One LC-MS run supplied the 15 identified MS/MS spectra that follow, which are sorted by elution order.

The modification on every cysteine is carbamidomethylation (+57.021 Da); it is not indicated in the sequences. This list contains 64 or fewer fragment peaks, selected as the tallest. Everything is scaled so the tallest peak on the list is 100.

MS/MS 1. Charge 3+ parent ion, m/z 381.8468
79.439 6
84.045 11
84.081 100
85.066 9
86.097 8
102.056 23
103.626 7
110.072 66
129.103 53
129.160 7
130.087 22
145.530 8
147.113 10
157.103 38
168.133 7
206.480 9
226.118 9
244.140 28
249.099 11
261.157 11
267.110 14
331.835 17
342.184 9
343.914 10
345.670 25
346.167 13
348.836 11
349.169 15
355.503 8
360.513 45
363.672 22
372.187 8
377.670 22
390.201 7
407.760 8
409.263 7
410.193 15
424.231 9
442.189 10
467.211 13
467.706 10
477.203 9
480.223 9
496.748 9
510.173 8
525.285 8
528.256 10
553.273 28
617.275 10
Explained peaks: 147.113 is y1 +K, 261.157 is y2 +N, 390.201 is y3 +E, 244.140 is b2 +RS, 617.275 is b5 +PM(ox)E, 377.670 is b6^2+ +H, 442.189 is b7^2+ +E, 129.103 is y1-H2O, 130.087 is y1-NH3, 372.187 is y3-H2O, 424.231 is b4-CH4SO, 553.273 is b5-CH4SO, 360.513 is prec-CH4SO^3+, 84.045 is immonium E-H2O, 84.081 is immonium K-NH3, 102.056 is immonium E, 110.072 is immonium H
ID: RSPM(ox)EHENK
ID confidence: confident
Modified residues: oxidation on M4; Elemental formula: C45H74N16O17S; Mass error: +4.1 ppm; Bonds covered: 5 of 8

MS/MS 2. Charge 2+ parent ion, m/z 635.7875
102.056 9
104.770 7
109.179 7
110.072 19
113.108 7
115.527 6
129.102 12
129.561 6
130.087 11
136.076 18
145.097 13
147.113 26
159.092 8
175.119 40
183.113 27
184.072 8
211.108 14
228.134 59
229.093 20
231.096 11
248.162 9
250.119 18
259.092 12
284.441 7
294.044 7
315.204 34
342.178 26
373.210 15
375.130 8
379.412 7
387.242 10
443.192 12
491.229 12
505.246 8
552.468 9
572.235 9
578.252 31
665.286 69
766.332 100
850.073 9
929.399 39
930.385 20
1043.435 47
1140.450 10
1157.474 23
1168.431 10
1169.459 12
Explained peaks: 175.119 is y1 +R, 491.229 is y4 +SND, 578.252 is y5 +S, 665.286 is y6 +S, 766.332 is y7 +T, 929.399 is y8 +Y, 1043.435 is y9 +N, 1157.474 is y10 +N, 228.134 is b2 +IN, 342.178 is b3 +N, 505.246 is b4 +Y, 1140.450 is y10-NH3, 211.108 is b2-NH3, 229.093 is int. NN, 136.076 is immonium Y
ID: INNYTSSSNDR
ID confidence: confident
Modified residues: none; Elemental formula: C50H79N17O22; Mass error: +1.5 ppm; Bonds covered: 8 of 10

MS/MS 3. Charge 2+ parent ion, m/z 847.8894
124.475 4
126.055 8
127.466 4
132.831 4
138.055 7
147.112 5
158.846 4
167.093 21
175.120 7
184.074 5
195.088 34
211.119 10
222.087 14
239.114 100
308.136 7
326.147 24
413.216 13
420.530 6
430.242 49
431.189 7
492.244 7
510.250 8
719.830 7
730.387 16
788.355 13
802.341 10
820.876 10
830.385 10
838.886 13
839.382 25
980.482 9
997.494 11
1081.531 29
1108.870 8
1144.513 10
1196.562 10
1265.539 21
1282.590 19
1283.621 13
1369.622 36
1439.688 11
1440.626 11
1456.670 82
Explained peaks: 175.120 is y1 +R, 430.242 is y4 +PAS, 730.387 is y7 +SNV, 980.482 is y9 +SY, 1081.531 is y10 +T, 1456.670 is y14, 239.114 is b2 +TH, 326.147 is b3 +S, 802.341 is b8, 1265.539 is b12, 413.216 is y4-NH3, 719.830 is y14-H2O^2+, 308.136 is b3-H2O, 211.119 is a2, 838.886 is prec-H2O^2+, 839.382 is prec-NH3^2+
ID: THSSSNTSYSNVPASR
ID confidence: confident
Modified residues: none; Elemental formula: C68H107N23O28; Mass error: -0.8 ppm; Bonds covered: 8 of 15

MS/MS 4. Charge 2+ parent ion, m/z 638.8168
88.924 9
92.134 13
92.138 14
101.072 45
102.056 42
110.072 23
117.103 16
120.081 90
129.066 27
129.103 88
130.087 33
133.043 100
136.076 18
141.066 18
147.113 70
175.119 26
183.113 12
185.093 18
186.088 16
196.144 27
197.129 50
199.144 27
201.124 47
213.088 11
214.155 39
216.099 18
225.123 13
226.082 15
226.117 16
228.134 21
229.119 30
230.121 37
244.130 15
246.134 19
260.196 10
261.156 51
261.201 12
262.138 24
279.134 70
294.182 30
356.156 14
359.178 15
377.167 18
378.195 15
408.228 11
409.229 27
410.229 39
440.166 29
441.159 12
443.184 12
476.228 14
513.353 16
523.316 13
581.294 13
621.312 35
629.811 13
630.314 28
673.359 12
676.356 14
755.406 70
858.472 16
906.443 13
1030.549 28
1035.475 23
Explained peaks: 147.113 is y1 +K, 262.138 is y2 +D, 377.167 is y3 +D, 476.228 is y4 +V, 676.356 is y6 +TV, 906.443 is y8 +TE, 1035.475 is y9 +E, 129.103 is y1-H2O, 130.087 is y1-NH3, 244.130 is y2-H2O, 225.123 is b2-NH3, 101.072 is a1, 214.155 is a2, 629.811 is prec-H2O^2+, 630.314 is prec-NH3^2+, 102.056 is immonium E
ID: QIETETVVDDK
ID confidence: confident
Modified residues: none; Elemental formula: C53H89N13O23; Mass error: -0.3 ppm; Bonds covered: 7 of 10

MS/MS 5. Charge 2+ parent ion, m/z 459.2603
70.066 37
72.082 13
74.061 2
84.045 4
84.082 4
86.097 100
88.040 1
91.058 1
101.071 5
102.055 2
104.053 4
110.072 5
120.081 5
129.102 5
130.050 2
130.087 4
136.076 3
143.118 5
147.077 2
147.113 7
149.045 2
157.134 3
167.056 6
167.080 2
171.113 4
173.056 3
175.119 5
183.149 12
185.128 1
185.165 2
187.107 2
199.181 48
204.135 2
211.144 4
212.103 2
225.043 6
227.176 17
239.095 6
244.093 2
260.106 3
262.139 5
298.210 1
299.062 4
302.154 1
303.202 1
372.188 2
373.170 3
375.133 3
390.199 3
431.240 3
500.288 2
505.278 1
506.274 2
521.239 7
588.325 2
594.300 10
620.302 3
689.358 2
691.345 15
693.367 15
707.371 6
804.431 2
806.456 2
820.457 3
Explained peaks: 147.113 is y1 +K, 262.139 is y2 +D, 390.199 is y3 +Q, 521.239 is y4 +M, 620.302 is y5 +V, 691.345 is y6 +A, 804.431 is y7 +I, 227.176 is b2 +LI, 298.210 is b3 +A, 129.102 is y1-H2O, 130.087 is y1-NH3, 372.188 is y3-H2O, 373.170 is y3-NH3, 199.181 is a2, 143.118 is int. AV-CO, 157.134 is int. IA-CO, 171.113 is int. AV, 185.128 is int. IA, 244.093 is int. QD, 260.106 is int. MQ, 302.154 is int. AVM, 375.133 is int. MQD, 72.082 is immonium V, 84.045 is immonium Q-NH3, 84.082 is immonium K-NH3, 86.097 is immonium L/I, 88.040 is immonium D, 101.071 is immonium Q, 104.053 is immonium M
ID: LIAVMQDK
ID confidence: confident
Modified residues: none; Elemental formula: C40H72N10O12S; Mass error: +0.9 ppm; Bonds covered: 7 of 7

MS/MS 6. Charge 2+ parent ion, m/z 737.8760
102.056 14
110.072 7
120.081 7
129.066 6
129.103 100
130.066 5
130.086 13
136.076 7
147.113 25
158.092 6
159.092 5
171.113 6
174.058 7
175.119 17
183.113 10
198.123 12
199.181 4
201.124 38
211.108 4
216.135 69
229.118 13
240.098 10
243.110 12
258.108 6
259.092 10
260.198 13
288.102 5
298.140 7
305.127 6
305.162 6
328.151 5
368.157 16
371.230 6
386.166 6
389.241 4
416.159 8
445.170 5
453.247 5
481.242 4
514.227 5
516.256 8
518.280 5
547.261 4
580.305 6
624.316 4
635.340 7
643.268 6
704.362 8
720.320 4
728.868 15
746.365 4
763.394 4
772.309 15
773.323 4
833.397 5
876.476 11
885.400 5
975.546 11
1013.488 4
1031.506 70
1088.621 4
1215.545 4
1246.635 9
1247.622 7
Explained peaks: 147.113 is y1 +K, 260.198 is y2 +I, 389.241 is y3 +E, 518.280 is y4 +E, 704.362 is y5 +W, 833.397 is y6 +E, 1031.506 is y8 +PT, 516.256 is y8^2+, 580.305 is y9^2+ +K, 1246.635 is y10 +S, 229.118 is b2 +EV, 1215.545 is b10, 129.103 is y1-H2O, 130.086 is y1-NH3, 371.230 is y3-H2O, 1013.488 is y8-H2O, 211.108 is b2-H2O, 298.140 is b3-H2O, 102.056 is a1, 201.124 is a2, 728.868 is prec-H2O^2+, 328.151 is int. PTE, 445.170 is int. EWE, 514.227 is int. PTEW, 643.268 is int. PTEWE, 159.092 is immonium W
ID: EVSKPTEWEEIK
ID confidence: confident
Modified residues: none; Elemental formula: C66H103N15O23; Mass error: +1.6 ppm; Bonds covered: 9 of 11

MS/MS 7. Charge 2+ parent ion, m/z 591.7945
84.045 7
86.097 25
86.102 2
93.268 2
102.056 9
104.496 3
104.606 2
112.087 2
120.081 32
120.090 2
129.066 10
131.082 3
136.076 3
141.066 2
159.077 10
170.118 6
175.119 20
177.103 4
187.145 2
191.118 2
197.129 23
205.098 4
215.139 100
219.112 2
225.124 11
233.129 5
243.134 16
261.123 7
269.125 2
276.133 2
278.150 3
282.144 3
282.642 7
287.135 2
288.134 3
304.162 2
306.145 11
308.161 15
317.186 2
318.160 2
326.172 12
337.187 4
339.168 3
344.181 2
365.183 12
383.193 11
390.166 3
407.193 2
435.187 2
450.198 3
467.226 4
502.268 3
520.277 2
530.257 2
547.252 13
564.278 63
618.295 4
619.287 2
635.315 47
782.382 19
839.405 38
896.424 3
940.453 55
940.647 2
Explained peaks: 175.119 is y1 +R, 304.162 is y2 +E, 467.226 is y3 +Y, 564.278 is y4 +P, 635.315 is y5 +A, 318.160 is y5^2+, 782.382 is y6 +F, 839.405 is y7 +G, 940.453 is y8 +T, 243.134 is b2 +EI, 344.181 is b3 +T, 287.135 is y2-NH3, 450.198 is y3-NH3, 547.252 is y4-NH3, 618.295 is y5-NH3, 225.124 is b2-H2O, 326.172 is b3-H2O, 383.193 is b4-H2O, 530.257 is b5-H2O, 102.056 is a1, 215.139 is a2, 131.082 is int. TG-CO, 141.066 is int. TG-H2O, 159.077 is int. TG, 177.103 is int. GF-CO, 191.118 is int. FA-CO, 205.098 is int. GF, 219.112 is int. FA, 233.129 is int. PY-CO, 261.123 is int. PY, 276.133 is int. GFA, 288.134 is int. TGF-H2O, 306.145 is int. TGF, 390.166 is int. PYE, 84.045 is immonium E-H2O, 86.097 is immonium L/I, 112.087 is immonium R-NH3, 120.081 is immonium F, 136.076 is immonium Y
ID: EITGFAPYER
ID confidence: confident
Modified residues: none; Elemental formula: C54H79N13O17; Mass error: +2.3 ppm; Bonds covered: 8 of 9

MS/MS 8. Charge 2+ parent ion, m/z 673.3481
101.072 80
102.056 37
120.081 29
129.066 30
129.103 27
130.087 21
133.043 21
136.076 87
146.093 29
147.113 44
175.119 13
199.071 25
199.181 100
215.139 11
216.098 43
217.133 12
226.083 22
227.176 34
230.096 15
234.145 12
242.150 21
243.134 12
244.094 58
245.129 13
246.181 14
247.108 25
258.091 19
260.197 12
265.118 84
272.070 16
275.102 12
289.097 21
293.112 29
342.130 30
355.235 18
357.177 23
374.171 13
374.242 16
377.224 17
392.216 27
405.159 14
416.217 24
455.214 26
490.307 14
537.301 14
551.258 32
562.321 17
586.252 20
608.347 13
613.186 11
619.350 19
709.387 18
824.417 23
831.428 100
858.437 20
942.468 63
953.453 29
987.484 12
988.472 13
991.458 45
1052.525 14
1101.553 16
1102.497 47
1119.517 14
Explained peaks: 147.113 is y1 +K, 246.181 is y2 +V, 377.224 is y3 +M, 490.307 is y4 +L, 619.350 is y5 +E, 831.428 is y7 +PD, 416.217 is y7^2+, 991.458 is y8 +C, 1119.517 is y9 +Q, 227.176 is b2 +LL, 355.235 is b3 +Q, 129.103 is y1-H2O, 130.087 is y1-NH3, 1102.497 is y9-NH3, 551.258 is y9-H2O^2+, 199.181 is a2, 342.130 is int. PDE, 455.214 is int. PDEL, 586.252 is int. PDELM, 101.072 is immonium Q, 102.056 is immonium E, 133.043 is immonium C(cam)
ID: LLQCPDELMVK
ID confidence: confident
Modified residues: only the fixed ones; Elemental formula: C58H100N14O18S2; Mass error: +2.6 ppm; Bonds covered: 8 of 10
Probable co-eluting peptide: NELESYAYNLK (2+), giving 244.094 is b2, 260.197 is y2, 357.177 is b3, 374.242 is y3, 537.301 is y4, 858.437 is y7, 987.484 is y8

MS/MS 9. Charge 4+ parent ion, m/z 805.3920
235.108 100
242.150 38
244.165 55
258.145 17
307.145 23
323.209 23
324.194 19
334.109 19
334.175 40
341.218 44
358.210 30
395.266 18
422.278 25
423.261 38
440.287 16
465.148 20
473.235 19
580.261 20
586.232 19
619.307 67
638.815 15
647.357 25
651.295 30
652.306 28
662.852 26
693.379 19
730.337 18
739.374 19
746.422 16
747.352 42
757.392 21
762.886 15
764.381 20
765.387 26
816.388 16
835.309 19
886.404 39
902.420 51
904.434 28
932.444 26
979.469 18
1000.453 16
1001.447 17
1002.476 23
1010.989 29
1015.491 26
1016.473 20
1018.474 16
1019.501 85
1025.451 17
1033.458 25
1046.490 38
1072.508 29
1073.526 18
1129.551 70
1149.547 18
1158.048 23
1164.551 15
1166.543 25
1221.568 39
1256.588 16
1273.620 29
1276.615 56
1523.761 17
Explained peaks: 619.307 is y5, 932.444 is y8 +GQQ, 1046.490 is y9 +N, 1273.620 is y11 +NI, 1523.761 is y13 +HI, 1019.501 is y18^2+, 1158.048 is y20^2+ +NY, 242.150 is b2 +QL, 341.218 is b3 +V, 440.287 is b4 +V, 757.392 is b7 +MGE, 904.434 is b8 +M(ox), 1018.474 is b9 +N, 258.145 is y2-NH3, 730.337 is y6-NH3, 1256.588 is y11-NH3, 1010.989 is y18-NH3^2+, 1149.547 is y20-NH3^2+, 323.209 is b3-H2O, 324.194 is b3-NH3, 422.278 is b4-H2O, 423.261 is b4-NH3, 739.374 is b7-H2O, 1000.453 is b9-H2O, 1001.447 is b9-NH3, 334.109 is int. GEM(ox), 465.148 is int. MGEM(ox)
ID: QLVVMGEM(ox)NYGENTIHININGQQSQEQK
ID confidence: probable
Modified residues: oxidation on M8; Elemental formula: C134H216N40O48S2; Mass error: +8.0 ppm; Bonds covered: 12 of 27

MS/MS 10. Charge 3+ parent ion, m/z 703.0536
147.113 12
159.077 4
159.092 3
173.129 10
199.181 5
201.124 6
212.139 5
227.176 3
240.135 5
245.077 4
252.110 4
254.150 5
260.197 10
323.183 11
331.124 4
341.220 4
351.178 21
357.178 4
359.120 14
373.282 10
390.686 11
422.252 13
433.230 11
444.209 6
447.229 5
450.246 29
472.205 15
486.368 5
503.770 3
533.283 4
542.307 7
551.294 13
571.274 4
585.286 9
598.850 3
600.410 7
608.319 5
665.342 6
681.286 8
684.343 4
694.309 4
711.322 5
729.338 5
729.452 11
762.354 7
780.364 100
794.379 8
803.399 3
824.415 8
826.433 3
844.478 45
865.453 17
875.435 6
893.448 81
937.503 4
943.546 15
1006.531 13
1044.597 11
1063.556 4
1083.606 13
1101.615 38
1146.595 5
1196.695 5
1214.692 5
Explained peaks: 147.113 is y1 +K, 260.197 is y2 +I, 373.282 is y3 +L, 486.368 is y4 +L, 600.410 is y5 +N, 729.452 is y6 +E, 844.478 is y7 +D, 943.546 is y8 +V, 1044.597 is y9 +T, 1101.615 is y10 +G, 1214.692 is y11 +I, 351.178 is b4, 450.246 is b5 +V, 551.294 is b6 +T, 608.319 is b7 +G, 665.342 is b8 +G, 780.364 is b9 +D, 390.686 is b9^2+, 893.448 is b10 +I, 447.229 is b10^2+, 1006.531 is b11 +I, 503.770 is b11^2+, 1063.556 is b12 +G, 1083.606 is y10-H2O, 542.307 is y10-H2O^2+, 1196.695 is y11-H2O, 598.850 is y11-H2O^2+, 533.283 is b6-H2O, 762.354 is b9-H2O, 875.435 is b10-H2O, 1146.595 is b13-H2O, 323.183 is a4, 422.252 is a5, 865.453 is a10, 159.077 is int. TG, 173.129 is int. VT-CO, 199.181 is int. II-CO, 201.124 is int. VT, 227.176 is int. II, 245.077 is int. DE, 252.110 is int. GGH, 331.124 is int. TGGD, 341.220 is int. NLL, 357.178 is int. ENL, 359.120 is int. DEN, 472.205 is int. DENL
ID: VGGHVTGGDIIGTVDENLLIK
ID confidence: confident
Modified residues: none; Elemental formula: C92H155N25O31; Mass error: +3.3 ppm; Bonds covered: 17 of 20

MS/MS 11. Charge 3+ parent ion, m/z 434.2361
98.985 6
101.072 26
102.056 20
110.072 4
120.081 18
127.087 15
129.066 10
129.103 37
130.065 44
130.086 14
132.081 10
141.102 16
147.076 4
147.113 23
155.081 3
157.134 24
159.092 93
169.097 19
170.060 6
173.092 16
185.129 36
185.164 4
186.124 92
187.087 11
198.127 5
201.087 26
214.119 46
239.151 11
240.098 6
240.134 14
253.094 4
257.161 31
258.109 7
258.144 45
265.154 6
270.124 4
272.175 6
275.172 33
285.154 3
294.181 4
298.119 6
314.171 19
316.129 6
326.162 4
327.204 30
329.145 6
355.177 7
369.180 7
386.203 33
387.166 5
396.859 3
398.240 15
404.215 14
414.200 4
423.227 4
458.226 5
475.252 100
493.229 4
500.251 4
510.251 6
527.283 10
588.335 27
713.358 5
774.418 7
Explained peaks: 147.113 is y1 +K, 275.172 is y2 +Q, 404.215 is y3 +E, 475.252 is y4 +A, 588.335 is y5 +L, 774.418 is y6 +W, 214.119 is b2 +NV, 327.204 is b3 +L, 398.240 is b4 +A, 527.283 is b5 +E, 713.358 is b6 +W, 129.103 is y1-H2O, 130.086 is y1-NH3, 257.161 is y2-H2O, 258.144 is y2-NH3, 386.203 is y3-H2O, 458.226 is y4-NH3, 510.251 is b5-NH3, 186.124 is a2, 157.134 is int. LA-CO, 173.092 is int. AE-CO, 185.129 is int. LA, 201.087 is int. AE, 240.098 is int. EQ-H2O, 258.109 is int. EQ, 298.119 is int. EW-H2O, 314.171 is int. LAE, 316.129 is int. EW, 329.145 is int. AEQ, 387.166 is int. AEW, 500.251 is int. LAEW, 101.072 is immonium Q, 102.056 is immonium E, 159.092 is immonium W
ID: NVLAEWLAEQK
ID confidence: confident
Modified residues: none; Elemental formula: C59H93N15O18; Mass error: +3.2 ppm; Bonds covered: 9 of 10

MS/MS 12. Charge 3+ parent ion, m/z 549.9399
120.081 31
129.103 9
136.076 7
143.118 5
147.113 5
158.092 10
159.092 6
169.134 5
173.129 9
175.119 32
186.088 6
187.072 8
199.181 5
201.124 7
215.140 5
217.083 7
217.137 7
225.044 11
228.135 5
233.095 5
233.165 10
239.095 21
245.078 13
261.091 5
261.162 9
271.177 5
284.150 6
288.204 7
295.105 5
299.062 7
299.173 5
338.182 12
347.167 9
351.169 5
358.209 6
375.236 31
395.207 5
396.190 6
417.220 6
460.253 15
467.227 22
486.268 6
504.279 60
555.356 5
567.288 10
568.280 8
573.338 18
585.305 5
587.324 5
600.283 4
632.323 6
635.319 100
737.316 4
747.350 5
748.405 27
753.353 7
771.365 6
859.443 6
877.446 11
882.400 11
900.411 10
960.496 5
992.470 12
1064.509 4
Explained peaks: 175.119 is y1 +R, 288.204 is y2 +I, 375.236 is y3 +S, 504.279 is y4 +E, 635.319 is y5 +M, 748.405 is y6 +I, 877.446 is y7 +E, 992.470 is y8 +D, 186.088 is b2 +QG, 299.173 is b3 +L, 585.305 is b6 +NAT, 771.365 is b8 +AD, 900.411 is b9 +E, 358.209 is y3-NH3, 486.268 is y4-H2O, 859.443 is y7-H2O, 395.207 is b4-H2O, 396.190 is b4-NH3, 467.227 is b5-NH3, 567.288 is b6-H2O, 753.353 is b8-H2O, 882.400 is b9-H2O, 158.092 is a2, 271.177 is a3, 173.129 is int. SI-CO, 187.072 is int. AD, 201.124 is int. SI, 217.083 is int. ES, 228.135 is int. LN, 233.095 is int. ME-CO, 245.078 is int. DE, 261.091 is int. ME
ID: QGLNATADEIMESIR
ID confidence: confident
Modified residues: none; Elemental formula: C67H114N20O26S; Mass error: +2.7 ppm; Bonds covered: 11 of 14

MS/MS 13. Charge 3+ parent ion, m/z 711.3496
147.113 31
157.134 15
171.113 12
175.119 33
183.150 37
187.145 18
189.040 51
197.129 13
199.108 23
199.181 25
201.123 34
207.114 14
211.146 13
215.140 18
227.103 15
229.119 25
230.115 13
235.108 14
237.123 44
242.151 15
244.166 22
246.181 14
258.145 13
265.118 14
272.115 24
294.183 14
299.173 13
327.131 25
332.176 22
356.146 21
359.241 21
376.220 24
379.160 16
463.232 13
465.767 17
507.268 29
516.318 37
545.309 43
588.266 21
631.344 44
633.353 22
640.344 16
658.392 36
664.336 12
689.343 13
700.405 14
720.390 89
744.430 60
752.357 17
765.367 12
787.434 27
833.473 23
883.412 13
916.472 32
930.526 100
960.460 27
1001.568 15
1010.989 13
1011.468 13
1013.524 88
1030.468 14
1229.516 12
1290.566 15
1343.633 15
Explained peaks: 175.119 is y1 +R, 516.318 is y4 +LID, 631.344 is y5 +D, 744.430 is y6 +I, 229.119 is b2 +DL, 752.357 is b7, 883.412 is b8 +M, 1030.468 is b9 +F, 201.123 is a2, 258.145 is a3
ID: DLGVHTEMFSDGVIDLIDR
ID confidence: probable
Modified residues: none; Elemental formula: C92H146N24O32S; Mass error: +0.7 ppm; Bonds covered: 8 of 18
Probable co-eluting peptide: TYNVTGFSFTPEEIADAIR (3+), giving 265.118 is b2, 359.241 is y3, 379.160 is b3, 545.309 is y5, 658.392 is y6, 787.434 is y7, 916.472 is y8, 1013.524 is y9

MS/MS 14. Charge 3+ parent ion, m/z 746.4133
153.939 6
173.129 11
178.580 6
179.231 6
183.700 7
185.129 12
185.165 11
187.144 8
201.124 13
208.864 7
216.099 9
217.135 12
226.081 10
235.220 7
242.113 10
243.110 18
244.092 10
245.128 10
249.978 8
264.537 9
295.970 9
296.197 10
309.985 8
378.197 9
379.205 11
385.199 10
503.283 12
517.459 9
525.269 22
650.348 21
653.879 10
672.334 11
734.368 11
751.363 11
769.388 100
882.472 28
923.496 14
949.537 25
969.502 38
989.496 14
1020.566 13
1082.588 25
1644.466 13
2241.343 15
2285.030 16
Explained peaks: 378.197 is y4, 525.269 is y5 +F, 672.334 is y6 +F, 769.388 is y7 +P, 385.199 is y7^2+, 882.472 is y8 +L, 969.502 is y9 +S, 1082.588 is y10 +I, 923.496 is b10-H2O, 173.129 is int. SI-CO, 201.124 is int. SI, 217.135 is int. PF-CO, 243.110 is int. NQ, 245.128 is int. PF
ID: GVNQTASILGTLISLPFFGSSK
ID confidence: probable
Modified residues: none; Elemental formula: C102H165N25O31; Mass error: +3.5 ppm; Bonds covered: 7 of 21

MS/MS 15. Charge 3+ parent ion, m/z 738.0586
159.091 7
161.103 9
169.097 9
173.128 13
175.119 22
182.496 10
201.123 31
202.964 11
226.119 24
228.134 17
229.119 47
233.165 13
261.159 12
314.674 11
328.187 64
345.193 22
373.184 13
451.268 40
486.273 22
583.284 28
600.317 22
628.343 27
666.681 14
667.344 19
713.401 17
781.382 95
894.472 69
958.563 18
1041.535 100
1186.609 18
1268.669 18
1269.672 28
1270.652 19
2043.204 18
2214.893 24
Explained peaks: 175.119 is y1 +R, 451.268 is y3 +YL, 667.344 is y5 +TD, 781.382 is y6 +N, 894.472 is y7 +L, 1041.535 is y8 +F, 1268.669 is y10 +NI, 229.119 is b2 +ID, 328.187 is b3 +V, 201.123 is a2, 169.097 is int. PA, 226.119 is int. PAG, 228.134 is int. IN, 233.165 is int. FI-CO, 261.159 is int. FI, 486.273 is int. PAGFI, 600.317 is int. PAGFIN
ID: IDVMPAGFINIFLNTDYLR
ID confidence: confident
Modified residues: none; Elemental formula: C103H158N24O28S; Mass error: +6.4 ppm; Bonds covered: 9 of 18

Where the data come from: The peptides result from digestion with trypsin. Fragmentation was carried out by HCD.